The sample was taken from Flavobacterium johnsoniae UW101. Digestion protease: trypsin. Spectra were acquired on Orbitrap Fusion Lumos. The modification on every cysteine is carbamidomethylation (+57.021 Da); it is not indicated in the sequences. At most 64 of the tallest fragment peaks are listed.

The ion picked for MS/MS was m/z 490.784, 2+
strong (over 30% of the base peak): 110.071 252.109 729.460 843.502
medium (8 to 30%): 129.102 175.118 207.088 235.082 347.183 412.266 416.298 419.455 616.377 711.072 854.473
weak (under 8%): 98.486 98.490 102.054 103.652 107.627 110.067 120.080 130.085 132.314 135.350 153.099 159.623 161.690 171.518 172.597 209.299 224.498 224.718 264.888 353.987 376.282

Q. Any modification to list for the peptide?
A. Negative.

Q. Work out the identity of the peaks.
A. 175.118 = y1 +R; 416.298 = y3 +LK; 616.377 = y5 +AE; 729.460 = y6 +I; 843.502 = y7 +N; 252.109 = b2 +HN; 235.082 = b2-17; 347.183 = b3-18; 102.054 = E immonium; 110.071 = H immonium

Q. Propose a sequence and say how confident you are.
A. HNIAELKR (0.99)

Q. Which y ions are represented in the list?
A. y1, y3, y5, y6 and y7.

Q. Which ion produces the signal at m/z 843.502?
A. It is y7 at m/z 843.502: the last 7 residues (NIAELKR), charge 1+.

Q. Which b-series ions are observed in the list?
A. b2.

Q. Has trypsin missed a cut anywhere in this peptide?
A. 1 left uncut: after K7.